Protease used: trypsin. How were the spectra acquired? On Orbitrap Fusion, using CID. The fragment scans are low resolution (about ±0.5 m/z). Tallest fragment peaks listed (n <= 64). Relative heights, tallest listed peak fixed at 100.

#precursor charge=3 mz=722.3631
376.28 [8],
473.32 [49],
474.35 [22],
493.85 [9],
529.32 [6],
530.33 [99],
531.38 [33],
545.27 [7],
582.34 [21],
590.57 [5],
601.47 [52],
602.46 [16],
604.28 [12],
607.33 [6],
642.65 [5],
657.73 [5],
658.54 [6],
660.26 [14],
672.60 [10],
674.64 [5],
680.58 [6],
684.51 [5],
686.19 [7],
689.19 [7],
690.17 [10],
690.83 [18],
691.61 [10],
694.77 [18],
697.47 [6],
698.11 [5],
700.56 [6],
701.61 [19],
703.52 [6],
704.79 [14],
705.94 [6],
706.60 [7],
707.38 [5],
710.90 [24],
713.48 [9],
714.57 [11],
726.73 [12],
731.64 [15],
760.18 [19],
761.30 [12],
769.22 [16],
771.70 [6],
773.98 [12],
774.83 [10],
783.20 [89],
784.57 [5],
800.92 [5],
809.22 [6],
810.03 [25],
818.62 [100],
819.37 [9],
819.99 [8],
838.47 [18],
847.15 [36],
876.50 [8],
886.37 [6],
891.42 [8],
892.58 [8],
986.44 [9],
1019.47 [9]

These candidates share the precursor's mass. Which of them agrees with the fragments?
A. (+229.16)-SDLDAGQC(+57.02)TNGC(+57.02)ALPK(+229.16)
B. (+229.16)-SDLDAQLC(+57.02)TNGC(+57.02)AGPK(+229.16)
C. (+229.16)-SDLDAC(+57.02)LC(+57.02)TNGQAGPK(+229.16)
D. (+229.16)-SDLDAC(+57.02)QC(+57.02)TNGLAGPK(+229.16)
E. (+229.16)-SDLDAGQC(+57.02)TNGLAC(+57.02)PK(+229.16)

D; (+229.16)-SDLDAC(+57.02)QC(+57.02)TNGLAGPK(+229.16). Looking at matched b and y ions, we get 7 for A, 9 for B, 8 for C, 13 for D and 7 for E.

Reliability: very high
Fragment annotation: 376.28 (y1); 473.32 (y2); 530.33 (y3); 601.47 (y4); 714.57 (y5); 986.44 (y8); 493.85 (y8 2+); 545.27 (b3); 660.26 (b4); 891.42 (b6); 1019.47 (b7); 726.73 (b11 2+); 783.20 (b12 2+); 818.62 (b13 2+); 847.15 (b14 2+); 697.47 (y5-NH3); 773.98 (b12-H2O 2+); 531.38 (y3 iso1); 602.46 (y4 iso1)